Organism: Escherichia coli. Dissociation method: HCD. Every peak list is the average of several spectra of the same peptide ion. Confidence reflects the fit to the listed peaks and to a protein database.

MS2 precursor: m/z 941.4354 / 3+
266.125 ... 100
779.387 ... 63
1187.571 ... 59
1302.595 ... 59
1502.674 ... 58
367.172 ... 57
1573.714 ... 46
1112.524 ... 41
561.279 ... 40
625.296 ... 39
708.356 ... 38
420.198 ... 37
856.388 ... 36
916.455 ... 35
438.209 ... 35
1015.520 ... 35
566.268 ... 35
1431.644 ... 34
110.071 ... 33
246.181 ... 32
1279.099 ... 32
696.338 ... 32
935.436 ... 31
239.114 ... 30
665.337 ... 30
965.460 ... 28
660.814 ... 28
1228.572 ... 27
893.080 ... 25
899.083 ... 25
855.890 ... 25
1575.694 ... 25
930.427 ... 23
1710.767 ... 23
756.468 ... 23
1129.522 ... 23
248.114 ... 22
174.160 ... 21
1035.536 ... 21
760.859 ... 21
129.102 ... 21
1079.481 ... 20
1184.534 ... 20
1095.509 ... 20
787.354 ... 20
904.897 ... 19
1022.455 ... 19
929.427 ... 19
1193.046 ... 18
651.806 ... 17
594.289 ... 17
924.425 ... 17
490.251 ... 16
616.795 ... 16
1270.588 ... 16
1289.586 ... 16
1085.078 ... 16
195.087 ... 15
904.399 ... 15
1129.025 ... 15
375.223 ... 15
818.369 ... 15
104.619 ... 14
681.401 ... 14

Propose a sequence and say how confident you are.
AGHTAQVNWFHAAEN[Deamidated]GDVHAFADEVK, 0.99

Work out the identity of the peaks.
266.125 (b3), 779.387 (b8), 1187.571 (y11), 1302.595 (y12), 1502.674 (y14), 367.172 (b4), 1573.714 (y15), 1112.524 (b10), 625.296 (b11(2+)), 708.356 (y6), 420.198 (b5-H2O), 856.388 (y16(2+) iso1), 916.455 (y8), 438.209 (b5), 1015.520 (y9), 566.268 (b6), 1431.644 (y13), 110.071 (imm H), 246.181 (y2), 1279.099 (y23(2+)), 696.338 (b13(2+)), 935.436 (prec-H2O(3+)), 239.114 (HT internal), 665.337 (b7), 965.460 (b9), 660.814 (b12(2+)), 1228.572 (y22(2+)), 855.890 (y16(2+)), 1710.767 (y16), 1129.522 (y20(2+) iso1), 248.114 (b3-H2O), 760.859 (b14(2+)), 129.102 (y1-H2O), 1079.481 (y19(2+)), 1184.534 (y21-NH3(2+)), 1095.509 (b10-NH3), 787.354 (y15(2+)), 904.897 (b17(2+) iso1), 1022.455 (b19(2+)), 929.427 (y17(2+)), 1193.046 (y21(2+)), 651.806 (y12(2+)), 594.289 (y11(2+)), 490.251 (y4), 1270.588 (y23-NH3(2+)), 195.087 (GH internal), 904.399 (b17(2+)), 1129.025 (y20(2+)), 375.223 (y3), 818.369 (b15(2+))

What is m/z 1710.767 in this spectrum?
The ion y16 accounts for m/z 1710.767: the last 16 residues (HAAENGDVHAFADEVK), charge 1+.

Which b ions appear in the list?
b3, b4, b5, b6, b7, b8, b9, b10, b11, b12, b13, b14, b15, b17 and b19.

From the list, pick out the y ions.
y2, y3, y4, y6, y8, y9, y11, y12, y13, y14, y15, y16, y17, y19, y20, y21, y22 and y23.